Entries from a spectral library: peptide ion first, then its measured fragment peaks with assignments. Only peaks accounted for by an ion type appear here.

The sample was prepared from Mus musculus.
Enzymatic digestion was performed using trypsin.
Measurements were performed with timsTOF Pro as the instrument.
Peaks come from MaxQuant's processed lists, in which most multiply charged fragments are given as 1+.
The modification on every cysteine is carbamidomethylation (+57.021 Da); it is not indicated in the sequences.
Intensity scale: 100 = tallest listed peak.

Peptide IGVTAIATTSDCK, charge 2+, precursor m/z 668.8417
307.142 11 (y(2))
371.227 9 (b(4))
422.171 10 (y(3))
424.252 8 (b(5)-H2O)
442.264 16 (b(5))
509.199 13 (y(4))
555.351 6 (b(6))
610.248 21 (y(5))
711.296 54 (y(6))
764.323 7 (y(7)-H2O)
782.333 100 (y(7))
877.411 5 (y(8)-H2O)
895.419 66 (y(8))
966.455 46 (y(9))
1067.496 23 (y(10))
1223.605 12 (y(12))
Posterior probability: 99%